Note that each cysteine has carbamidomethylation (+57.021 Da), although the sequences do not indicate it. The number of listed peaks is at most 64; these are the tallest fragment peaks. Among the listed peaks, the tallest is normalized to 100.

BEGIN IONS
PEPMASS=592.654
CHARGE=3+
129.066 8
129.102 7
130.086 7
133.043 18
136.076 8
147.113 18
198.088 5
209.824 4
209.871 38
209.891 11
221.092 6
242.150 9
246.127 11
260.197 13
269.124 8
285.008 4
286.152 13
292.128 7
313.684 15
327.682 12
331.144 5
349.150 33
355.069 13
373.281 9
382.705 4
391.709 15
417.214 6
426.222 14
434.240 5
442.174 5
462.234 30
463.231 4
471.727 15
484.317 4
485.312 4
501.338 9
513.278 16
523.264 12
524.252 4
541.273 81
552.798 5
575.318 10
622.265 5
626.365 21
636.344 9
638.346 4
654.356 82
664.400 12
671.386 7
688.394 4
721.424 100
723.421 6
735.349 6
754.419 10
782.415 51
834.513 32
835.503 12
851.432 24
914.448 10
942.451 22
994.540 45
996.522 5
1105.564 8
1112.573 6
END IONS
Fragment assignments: 129.102 [y1-18]; 130.086 [y1-17]; 133.043 [C(cam) immonium]; 136.076 [Y immonium]; 147.113 [y1]; 221.092 [int GY]; 242.150 [int LQ]; 260.197 [y2]; 269.124 [b2-17]; 286.152 [b2]; 292.128 [int YQ]; 327.682 [b6^2+]; 331.144 [int CLG]; 349.150 [int GYQ]; 373.281 [y3]; 382.705 [b7-18^2+]; 391.709 [b7^2+]; 462.234 [int LGYQ]; 463.231 [int LGYQ isotope]; 471.727 [b8^2+]; 484.317 [y4-17]; 501.338 [y4]; 513.278 [a5]; 523.264 [b5-18]; 524.252 [b5-17]; 541.273 [b5]; 626.365 [a6]; 636.344 [b6-18]; 654.356 [b6]; 664.400 [y5]; 721.424 [y6]; 754.419 [a7]; 782.415 [b7]; 834.513 [y7]; 835.503 [y7 isotope]; 914.448 [a8]; 942.451 [b8]; 994.540 [y8]; 1105.564 [y9-17]
Best match: ERPSALQCLGYQIIK [firm, 99%]
Elemental formula: C78H130N22O23S | Calculated mass: 1774.9400 Da | Share of listed intensity explained: 78% | Order not fixed by the main ion series: E1-R2, P3-A5

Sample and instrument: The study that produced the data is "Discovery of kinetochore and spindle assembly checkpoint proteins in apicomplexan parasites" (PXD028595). The specimen is from Plasmodium berghei anka. Sample conditions: strain: ANKA; extract: immunoprecipitation (on-bead digest). MS used: Q Exactive HF.